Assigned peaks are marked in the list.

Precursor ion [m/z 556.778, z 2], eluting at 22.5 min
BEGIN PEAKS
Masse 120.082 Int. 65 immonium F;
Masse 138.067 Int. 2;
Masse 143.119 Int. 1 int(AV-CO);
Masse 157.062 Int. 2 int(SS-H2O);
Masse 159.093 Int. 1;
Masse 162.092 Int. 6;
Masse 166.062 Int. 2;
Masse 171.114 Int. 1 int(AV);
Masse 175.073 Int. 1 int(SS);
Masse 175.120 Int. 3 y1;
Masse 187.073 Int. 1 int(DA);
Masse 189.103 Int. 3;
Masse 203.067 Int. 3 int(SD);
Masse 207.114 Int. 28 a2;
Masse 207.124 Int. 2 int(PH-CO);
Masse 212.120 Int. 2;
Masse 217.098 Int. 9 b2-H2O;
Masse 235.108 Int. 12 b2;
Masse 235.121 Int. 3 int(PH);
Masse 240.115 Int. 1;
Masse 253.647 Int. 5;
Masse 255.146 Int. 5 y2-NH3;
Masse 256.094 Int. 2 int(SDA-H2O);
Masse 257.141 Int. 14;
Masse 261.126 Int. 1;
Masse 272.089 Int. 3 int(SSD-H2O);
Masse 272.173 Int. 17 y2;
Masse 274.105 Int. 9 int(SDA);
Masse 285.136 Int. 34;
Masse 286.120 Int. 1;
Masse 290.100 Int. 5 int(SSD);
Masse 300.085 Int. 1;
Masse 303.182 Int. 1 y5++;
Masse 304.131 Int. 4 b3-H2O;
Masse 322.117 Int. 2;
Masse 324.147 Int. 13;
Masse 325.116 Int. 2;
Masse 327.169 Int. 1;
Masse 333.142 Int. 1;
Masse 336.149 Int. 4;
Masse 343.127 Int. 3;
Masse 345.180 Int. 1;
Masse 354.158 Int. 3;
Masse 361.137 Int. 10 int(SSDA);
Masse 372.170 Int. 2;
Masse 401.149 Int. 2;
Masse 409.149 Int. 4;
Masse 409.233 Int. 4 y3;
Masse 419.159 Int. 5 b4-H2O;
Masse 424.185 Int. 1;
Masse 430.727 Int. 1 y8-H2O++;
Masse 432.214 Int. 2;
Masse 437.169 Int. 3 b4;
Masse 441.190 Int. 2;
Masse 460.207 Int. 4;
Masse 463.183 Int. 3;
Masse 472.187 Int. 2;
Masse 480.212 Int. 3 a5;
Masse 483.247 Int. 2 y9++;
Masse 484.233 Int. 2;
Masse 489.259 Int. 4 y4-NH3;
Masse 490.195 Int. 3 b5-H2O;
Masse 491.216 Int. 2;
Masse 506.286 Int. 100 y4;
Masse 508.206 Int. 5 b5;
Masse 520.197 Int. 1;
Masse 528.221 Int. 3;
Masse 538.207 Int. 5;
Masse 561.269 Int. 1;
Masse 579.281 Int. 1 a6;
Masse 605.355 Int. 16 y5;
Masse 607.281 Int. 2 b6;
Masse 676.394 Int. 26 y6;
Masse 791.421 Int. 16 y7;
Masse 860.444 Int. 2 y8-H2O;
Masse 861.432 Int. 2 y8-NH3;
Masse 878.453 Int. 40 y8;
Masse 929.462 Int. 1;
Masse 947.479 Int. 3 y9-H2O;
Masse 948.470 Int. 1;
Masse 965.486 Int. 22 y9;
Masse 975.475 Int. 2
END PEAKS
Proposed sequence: FSSDAVPHPR, probability 99%
Modified residues: none
Monoisotopic mass: 1111.5411 Da
Share of listed intensity explained: 76%
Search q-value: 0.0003
Neutral mass: 1111.541 Da

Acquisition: Enzyme: trypsin. Recorded with HCD fragmentation (instrument: Orbitrap Exploris 480).